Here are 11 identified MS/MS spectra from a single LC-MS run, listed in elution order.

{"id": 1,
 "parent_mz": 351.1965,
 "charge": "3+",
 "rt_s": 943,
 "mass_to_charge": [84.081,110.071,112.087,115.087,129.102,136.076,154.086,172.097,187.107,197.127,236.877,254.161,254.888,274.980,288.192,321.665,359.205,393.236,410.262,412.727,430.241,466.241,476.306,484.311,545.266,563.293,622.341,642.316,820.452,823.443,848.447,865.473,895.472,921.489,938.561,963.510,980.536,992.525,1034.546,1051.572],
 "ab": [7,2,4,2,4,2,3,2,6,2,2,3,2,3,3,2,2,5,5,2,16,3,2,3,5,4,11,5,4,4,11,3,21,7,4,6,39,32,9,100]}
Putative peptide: RPRPDSRPA
Conf.: almost certain
Other contenders: nothing close
Mods: none
Bonds covered: 6 of 8
Precursor neutral mass: 1050.568 Da
Stretches of unproven order: S6-R7, P8-A9
Marked peaks: {"immonium R-NH3": 112.087, "y2": 187.107, "b2": 254.161, "y6++": 321.665, "b3-NH3": 393.236, "b3": 410.262, "y4": 430.241, "int PRPD": 466.241, "y5": 545.266, "b5": 622.341, "y6": 642.316, "b7-NH3": 848.447, "b7": 865.473, "y8": 895.472, "p": 1051.572}

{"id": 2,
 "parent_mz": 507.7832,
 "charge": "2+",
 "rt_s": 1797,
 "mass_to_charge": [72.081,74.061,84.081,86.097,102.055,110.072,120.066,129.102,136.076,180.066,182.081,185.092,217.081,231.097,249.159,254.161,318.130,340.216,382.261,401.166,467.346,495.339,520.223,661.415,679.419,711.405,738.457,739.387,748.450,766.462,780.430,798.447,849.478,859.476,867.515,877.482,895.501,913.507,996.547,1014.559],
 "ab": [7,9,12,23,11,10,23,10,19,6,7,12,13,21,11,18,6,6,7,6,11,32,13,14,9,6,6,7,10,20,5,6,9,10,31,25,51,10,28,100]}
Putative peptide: RPKLPSSET
Conf.: almost certain
Other contenders: nothing close
Mods: none
Bonds covered: 6 of 8
Precursor neutral mass: 1013.552 Da
Stretches of unproven order: R1-P2, P5-S6
Marked peaks: {"immonium T": 74.061, "immonium K-NH3": 84.081, "immonium L/I": 86.097, "y1-H2O": 102.055, "y1": 120.066, "int PS": 185.092, "int SE": 217.081, "y2-H2O": 231.097, "b2": 254.161, "y3-H2O": 318.130, "b6++": 340.216, "b3": 382.261, "int PSSE": 401.166, "a4": 467.346, "b4": 495.339, "y5": 520.223, "b6-H2O": 661.415, "b6": 679.419, "a7": 738.457, "b7-H2O": 748.450, "b7": 766.462, "b8-H2O": 877.482, "b8": 895.501, "p": 1014.559}

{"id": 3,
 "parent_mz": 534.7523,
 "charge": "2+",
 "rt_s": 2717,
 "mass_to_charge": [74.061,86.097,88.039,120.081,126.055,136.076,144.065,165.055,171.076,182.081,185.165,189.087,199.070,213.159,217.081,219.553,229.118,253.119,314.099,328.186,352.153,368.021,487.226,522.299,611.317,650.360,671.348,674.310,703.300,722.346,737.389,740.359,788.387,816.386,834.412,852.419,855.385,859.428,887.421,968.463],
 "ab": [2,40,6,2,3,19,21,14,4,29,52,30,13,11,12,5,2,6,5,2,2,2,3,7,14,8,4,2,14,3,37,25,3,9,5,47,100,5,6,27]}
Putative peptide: DTDSQRLAY
Conf.: almost certain
Other contenders: nothing close
Mods: none
Bonds covered: 7 of 8
Precursor neutral mass: 1067.490 Da
Stretches of unproven order: D1-T2
Marked peaks: {"immonium T": 74.061, "immonium L/I": 86.097, "a1": 88.039, "immonium Y": 136.076, "y1": 182.081, "a2": 189.087, "b2-H2O": 199.070, "b2": 217.081, "y2": 253.119, "b3-H2O": 314.099, "b6++": 352.153, "int DSQR": 487.226, "y4": 522.299, "y5": 650.360, "b6": 703.300, "y6": 737.389, "a7": 788.387, "b7": 816.386, "y7-H2O": 834.412, "y7": 852.419, "a8": 859.428, "b8": 887.421}

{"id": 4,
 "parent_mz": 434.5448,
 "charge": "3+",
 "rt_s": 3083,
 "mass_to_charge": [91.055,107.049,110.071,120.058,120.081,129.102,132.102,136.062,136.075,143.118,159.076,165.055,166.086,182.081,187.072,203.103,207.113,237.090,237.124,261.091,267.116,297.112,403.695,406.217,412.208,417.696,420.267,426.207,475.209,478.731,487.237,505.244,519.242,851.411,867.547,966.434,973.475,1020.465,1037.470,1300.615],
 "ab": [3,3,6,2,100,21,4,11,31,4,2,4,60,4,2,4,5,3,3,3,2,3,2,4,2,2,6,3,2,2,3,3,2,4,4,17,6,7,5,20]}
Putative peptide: KFKDM[Oxidation]NADAVF
Conf.: highly likely
Other contenders: nothing close
Mods: oxidation on M5
Bonds covered: 4 of 10
Precursor neutral mass: 1300.613 Da
Stretches of unproven order: K1-A7
Marked peaks: {"immonium F": 120.081, "int AD-CO": 159.076, "y1": 166.086, "int AD": 187.072, "b7-NH3++": 417.696, "b7++": 426.207, "b8-NH3++": 475.209, "b9++": 519.242, "b7": 851.411, "b8": 966.434, "b9-CH4SO": 973.475, "b9": 1037.470}

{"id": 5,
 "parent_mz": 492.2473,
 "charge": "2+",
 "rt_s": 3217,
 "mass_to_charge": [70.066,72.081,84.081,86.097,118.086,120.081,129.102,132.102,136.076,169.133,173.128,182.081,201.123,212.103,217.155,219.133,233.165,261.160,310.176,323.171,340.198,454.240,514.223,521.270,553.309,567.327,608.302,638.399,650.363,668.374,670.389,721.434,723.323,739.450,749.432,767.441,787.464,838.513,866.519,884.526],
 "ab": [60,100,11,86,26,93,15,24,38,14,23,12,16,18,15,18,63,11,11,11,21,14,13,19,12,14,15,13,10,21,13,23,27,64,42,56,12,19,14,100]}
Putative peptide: FLDSPNKY
Conf.: almost certain
Other contenders: nothing close
Mods: none
Bonds covered: 5 of 7
Precursor neutral mass: 982.480 Da
Stretches of unproven order: F1-L2, P5-N6
Marked peaks: {"immonium P": 70.066, "immonium K-NH3": 84.081, "immonium L/I": 86.097, "immonium F": 120.081, "immonium Y": 136.076, "y1": 182.081, "a2": 233.165, "b2": 261.160, "y2": 310.176, "int PNK": 340.198, "y4": 521.270, "y5": 608.302, "y6": 723.323}

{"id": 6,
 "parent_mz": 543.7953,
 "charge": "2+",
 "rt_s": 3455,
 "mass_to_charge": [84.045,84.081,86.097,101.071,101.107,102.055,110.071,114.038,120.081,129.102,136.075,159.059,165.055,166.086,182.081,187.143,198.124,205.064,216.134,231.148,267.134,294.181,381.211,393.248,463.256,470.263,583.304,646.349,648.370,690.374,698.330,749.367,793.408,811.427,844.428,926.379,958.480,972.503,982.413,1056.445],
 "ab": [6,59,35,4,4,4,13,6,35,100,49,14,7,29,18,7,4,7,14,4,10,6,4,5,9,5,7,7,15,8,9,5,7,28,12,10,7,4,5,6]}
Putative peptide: KFIDTTSKF
Conf.: almost certain
Other contenders: nothing close
Mods: none
Bonds covered: 7 of 8
Precursor neutral mass: 1085.576 Da
Stretches of unproven order: none
Marked peaks: {"immonium K-NH3": 84.081, "immonium L/I": 86.097, "a1": 101.107, "immonium F": 120.081, "y1": 166.086, "y2": 294.181, "y3": 381.211, "y5": 583.304, "y6": 698.330, "b7": 793.408, "y7": 811.427, "y8": 958.480}

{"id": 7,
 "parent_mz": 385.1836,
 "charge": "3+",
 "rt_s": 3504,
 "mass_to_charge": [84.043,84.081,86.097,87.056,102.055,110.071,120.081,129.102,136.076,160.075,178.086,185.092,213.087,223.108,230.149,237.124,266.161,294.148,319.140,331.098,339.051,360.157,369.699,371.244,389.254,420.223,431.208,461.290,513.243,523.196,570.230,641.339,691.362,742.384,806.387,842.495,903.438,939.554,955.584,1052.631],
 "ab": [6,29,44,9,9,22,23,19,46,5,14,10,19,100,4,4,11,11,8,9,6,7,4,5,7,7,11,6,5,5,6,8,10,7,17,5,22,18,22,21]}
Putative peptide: SYPDFLHKM[Oxidation]
Conf.: almost certain
Other contenders: nothing close
Mods: oxidation on M9
Bonds covered: 5 of 8
Precursor neutral mass: 1152.529 Da
Stretches of unproven order: S1-Y2, F5-L6, K8-M9
Marked peaks: {"immonium K-NH3": 84.081, "immonium L/I": 86.097, "y1-CH4SO": 102.055, "immonium H": 110.071, "immonium F": 120.081, "immonium Y": 136.076, "int PD-CO": 185.092, "int PD": 213.087, "a2": 223.108, "y2-CH4SO": 230.149, "int HK": 266.161, "y2": 294.148, "int PDF": 360.157, "y3": 431.208, "int DFLH": 513.243, "y5": 691.362, "y6-CH4SO": 742.384, "y6": 806.387, "y7": 903.438}

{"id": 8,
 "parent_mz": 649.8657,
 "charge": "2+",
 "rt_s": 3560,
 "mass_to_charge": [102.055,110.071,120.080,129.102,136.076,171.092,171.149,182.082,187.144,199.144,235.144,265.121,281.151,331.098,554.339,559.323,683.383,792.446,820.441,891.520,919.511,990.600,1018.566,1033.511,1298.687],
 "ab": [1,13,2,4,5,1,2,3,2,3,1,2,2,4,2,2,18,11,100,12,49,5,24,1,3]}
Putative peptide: RQIGVEHVVVY
Conf.: almost certain
Other contenders: nothing close
Mods: none
Bonds covered: 6 of 10
Precursor neutral mass: 1297.717 Da
Stretches of unproven order: R1-V5
Marked peaks: {"immonium E": 102.055, "immonium H": 110.071, "immonium Y": 136.076, "int VV-CO": 171.149, "y1": 182.082, "int VV": 199.144, "y2": 281.151, "b5": 554.339, "b10++": 559.323, "b6": 683.383, "a7": 792.446, "b7": 820.441, "a8": 891.520, "b8": 919.511, "b9": 1018.566}

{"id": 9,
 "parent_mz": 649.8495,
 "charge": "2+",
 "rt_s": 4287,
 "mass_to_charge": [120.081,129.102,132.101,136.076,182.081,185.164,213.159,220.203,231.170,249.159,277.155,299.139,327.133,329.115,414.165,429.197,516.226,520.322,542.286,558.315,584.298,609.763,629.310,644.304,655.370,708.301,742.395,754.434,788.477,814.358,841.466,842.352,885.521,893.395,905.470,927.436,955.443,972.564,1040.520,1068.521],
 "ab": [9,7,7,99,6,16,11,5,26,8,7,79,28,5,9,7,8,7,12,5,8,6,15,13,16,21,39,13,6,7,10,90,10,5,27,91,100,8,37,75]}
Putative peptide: YYSPHGHILVL
Conf.: almost certain
Other contenders: nothing close
Mods: none
Bonds covered: 7 of 10
Precursor neutral mass: 1297.684 Da
Stretches of unproven order: H5-H7
Marked peaks: {"y1": 132.101, "immonium Y": 136.076, "y2-H2O": 213.159, "y2": 231.170, "a2": 299.139, "b2": 327.133, "b3": 414.165, "int PHGH": 429.197, "int PHGHI": 542.286, "b10++": 584.298, "y7": 788.477, "a7": 814.358, "b7": 842.352, "y8": 885.521, "b8": 955.443, "y9": 972.564, "b9": 1068.521}

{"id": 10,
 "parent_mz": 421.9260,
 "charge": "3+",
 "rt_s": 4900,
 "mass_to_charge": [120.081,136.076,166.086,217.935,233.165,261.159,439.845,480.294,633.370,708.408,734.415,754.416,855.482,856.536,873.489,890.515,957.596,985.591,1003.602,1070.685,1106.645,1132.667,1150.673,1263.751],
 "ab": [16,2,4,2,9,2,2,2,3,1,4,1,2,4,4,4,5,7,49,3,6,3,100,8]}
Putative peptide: IFIRTPRTLF
Conf.: almost certain
Other contenders: nothing close
Mods: none
Bonds covered: 7 of 9
Precursor neutral mass: 1262.756 Da
Stretches of unproven order: P6-T8
Marked peaks: {"immonium F": 120.081, "y1": 166.086, "a2": 233.165, "b2": 261.159, "y5": 633.370, "y6": 734.415, "y7-NH3": 873.489, "y7": 890.515, "a8": 957.596, "b8": 985.591, "y8": 1003.602, "y9-H2O": 1132.667, "y9": 1150.673, "p": 1263.751}

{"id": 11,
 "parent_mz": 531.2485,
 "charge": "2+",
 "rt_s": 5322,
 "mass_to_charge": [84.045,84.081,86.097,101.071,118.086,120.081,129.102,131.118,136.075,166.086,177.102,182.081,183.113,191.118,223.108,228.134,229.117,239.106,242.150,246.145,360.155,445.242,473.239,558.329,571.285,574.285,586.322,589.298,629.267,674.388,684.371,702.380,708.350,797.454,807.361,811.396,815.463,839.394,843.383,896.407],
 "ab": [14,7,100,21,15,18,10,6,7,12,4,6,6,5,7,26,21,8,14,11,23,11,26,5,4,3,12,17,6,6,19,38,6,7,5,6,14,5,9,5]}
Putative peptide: AFFRDAMGF
Conf.: highly likely
Other contenders: nothing close
Mods: none
Bonds covered: 4 of 8
Precursor neutral mass: 1060.482 Da
Stretches of unproven order: A1-F2, F3-A6
Marked peaks: {"immonium F": 120.081, "y1": 166.086, "a2": 191.118, "y2": 223.108, "b6": 708.350, "a7": 811.396, "b7": 839.394, "y7": 843.383, "b8": 896.407}

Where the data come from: Sample source (organism): Homo sapiens. The sample: extract: MHC class I immunoprecipitated peptides. The peptides were measured without protease digestion. Measured on orbitrap.